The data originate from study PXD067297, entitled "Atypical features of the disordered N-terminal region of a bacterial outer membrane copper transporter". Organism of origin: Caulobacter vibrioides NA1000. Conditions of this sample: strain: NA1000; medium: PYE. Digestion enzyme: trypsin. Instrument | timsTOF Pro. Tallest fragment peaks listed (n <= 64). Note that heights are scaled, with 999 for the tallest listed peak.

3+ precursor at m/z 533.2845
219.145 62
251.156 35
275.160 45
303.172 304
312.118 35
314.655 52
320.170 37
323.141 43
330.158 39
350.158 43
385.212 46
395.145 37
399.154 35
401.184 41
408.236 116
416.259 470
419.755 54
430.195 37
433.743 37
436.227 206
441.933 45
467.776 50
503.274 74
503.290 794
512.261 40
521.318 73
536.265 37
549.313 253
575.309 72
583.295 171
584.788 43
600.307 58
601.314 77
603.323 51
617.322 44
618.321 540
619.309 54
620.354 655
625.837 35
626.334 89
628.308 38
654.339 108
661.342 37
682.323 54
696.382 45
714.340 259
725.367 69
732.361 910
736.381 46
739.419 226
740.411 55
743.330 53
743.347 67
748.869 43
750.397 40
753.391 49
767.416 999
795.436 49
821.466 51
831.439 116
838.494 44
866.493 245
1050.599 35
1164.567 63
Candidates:
  IANHLAFVNDSLAGR [0.99]
PTMs: none; Monoisotopic mass: 1596.8372 Da; Precursor error: -3.5 ppm; Explained intensity: 75%; Protein match: glutathione transferase (CCNA_03185, A0A0H3CBN5); Location: 133-147; Species: Caulobacter vibrioides; Measured neutral mass: 1596.832 Da; Residues the ladder does not order: I1-H4, A13-R15
Annotation: 767.416 [b(7)] | 732.361 [y(7)] | 503.290 [y(5)] | 620.354 [b(6)] | 618.321 [y(6)] | 416.259 [y(4)] | 303.172 [y(3)] | 714.340 [y(7)-H2O] | 549.313 [b(5)] | 866.493 [b(8)] | 739.419 [a(7)] | 436.227 [b(4)] | 408.236 [a(4)] | 831.439 [y(8)] | 521.318 [a(5)] | 1164.567 [b(11)-H2O] | 600.307 [y(6)-H2O] | 603.323 [b(6)-NH3] | 275.160 [b(5)++] | 838.494 [a(8)] | 750.397 [b(7)-NH3] | 430.195 [int(NDSL)] | 433.743 [b(8)++]